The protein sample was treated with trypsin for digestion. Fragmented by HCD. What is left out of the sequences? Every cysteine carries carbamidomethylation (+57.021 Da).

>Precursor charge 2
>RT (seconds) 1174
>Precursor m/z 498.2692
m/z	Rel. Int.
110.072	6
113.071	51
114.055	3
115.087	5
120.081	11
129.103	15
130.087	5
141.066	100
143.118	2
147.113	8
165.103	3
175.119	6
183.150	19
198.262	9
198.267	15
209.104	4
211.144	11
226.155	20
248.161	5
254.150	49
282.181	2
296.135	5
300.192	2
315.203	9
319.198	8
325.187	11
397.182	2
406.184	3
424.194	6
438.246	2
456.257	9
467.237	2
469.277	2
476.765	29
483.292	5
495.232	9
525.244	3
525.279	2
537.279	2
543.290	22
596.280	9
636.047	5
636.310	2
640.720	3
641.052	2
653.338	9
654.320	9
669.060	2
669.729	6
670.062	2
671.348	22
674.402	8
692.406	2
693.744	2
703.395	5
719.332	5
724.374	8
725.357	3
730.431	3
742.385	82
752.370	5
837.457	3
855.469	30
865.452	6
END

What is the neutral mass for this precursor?
994.524 Da; that is (m/z − 1.00728) times 2.

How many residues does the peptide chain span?
9 residues.

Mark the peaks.
110.072 [imm. H], 113.071 [a1], 129.103 [y1-18], 130.087 [y1-17], 141.066 [b1], 147.113 [y1], 209.104 [internal-HA], 226.155 [a2], 248.161 [y2], 254.150 [b2], 296.135 [internal-SHA], 319.198 [y3], 325.187 [b3], 397.182 [internal-SHAT], 424.194 [internal-AQSH], 438.246 [y4-18], 456.257 [y4], 525.279 [y5-18], 543.290 [y5], 653.338 [y6-18], 654.320 [y6-17], 671.348 [y6], 724.374 [y7-18], 725.357 [y7-17], 742.385 [y7], 837.457 [y8-18], 855.469 [y8]

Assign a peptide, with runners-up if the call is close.
- [+43.0058]-PLAQSHATK, probability 99%

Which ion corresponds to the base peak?
It is b1 at m/z 141.066: the first residue (P), charge 1+.